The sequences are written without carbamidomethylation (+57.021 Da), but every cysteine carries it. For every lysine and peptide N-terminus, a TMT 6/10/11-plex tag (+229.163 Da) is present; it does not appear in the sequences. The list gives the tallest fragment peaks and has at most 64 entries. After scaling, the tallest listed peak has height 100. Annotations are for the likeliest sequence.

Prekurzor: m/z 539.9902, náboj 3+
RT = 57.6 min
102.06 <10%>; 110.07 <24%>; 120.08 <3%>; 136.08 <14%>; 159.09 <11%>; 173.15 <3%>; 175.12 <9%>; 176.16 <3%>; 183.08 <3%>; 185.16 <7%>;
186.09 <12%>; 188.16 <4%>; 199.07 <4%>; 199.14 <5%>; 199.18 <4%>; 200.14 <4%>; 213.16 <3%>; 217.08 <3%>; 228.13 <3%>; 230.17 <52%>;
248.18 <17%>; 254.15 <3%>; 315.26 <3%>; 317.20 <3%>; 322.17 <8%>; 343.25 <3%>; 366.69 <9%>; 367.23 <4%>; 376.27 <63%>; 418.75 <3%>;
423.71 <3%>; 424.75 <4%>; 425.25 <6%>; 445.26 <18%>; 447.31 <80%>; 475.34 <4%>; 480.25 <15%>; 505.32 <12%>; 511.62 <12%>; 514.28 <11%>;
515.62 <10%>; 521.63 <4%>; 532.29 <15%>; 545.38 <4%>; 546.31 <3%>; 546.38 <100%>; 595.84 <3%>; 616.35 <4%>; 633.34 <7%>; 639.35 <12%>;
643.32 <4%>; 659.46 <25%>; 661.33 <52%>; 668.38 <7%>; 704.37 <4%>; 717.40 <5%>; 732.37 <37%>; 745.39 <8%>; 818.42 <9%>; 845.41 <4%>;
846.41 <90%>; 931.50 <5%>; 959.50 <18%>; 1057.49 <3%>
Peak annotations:
mz,ion
376.27,y1
447.31,y2
546.38,y3
659.46,y4
317.20,b1
445.26,b3
532.29,b4
661.33,b5
732.37,b6
846.41,b7
959.50,b8
514.28,b4-H2O
643.32,b5-H2O
633.34,a5
704.37,a6
818.42,a7
931.50,a8
185.16,IV-CO internal
186.09,AN internal
199.07,SE-H2O internal
200.14,NL-CO internal
213.16,IV internal
217.08,SE internal
228.13,NL internal
102.06,imm(E)
230.17,cleaved tag
Interpretation: SGASEANLIVAK, very strong
Explained intensity: 71% | Backbone bonds with an ion: 10 of 11 | Protein's organism: Mus musculus | Neutral mass: 1616.949 Da | Residues whose order the peaks leave open: G2-A3

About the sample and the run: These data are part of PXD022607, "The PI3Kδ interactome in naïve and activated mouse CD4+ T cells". Taxonomy: Mus musculus. Recorded for this sample: material: CD4+ T cell blasts; extract: streptavidin affinity purification; mixed: p110δ-AviTag vs control pull-down, unstimulated vs TCR-stimulated. Digest: trypsin. The peptide ions were fragmented by HCD; the mass spectrometer was Q Exactive Plus.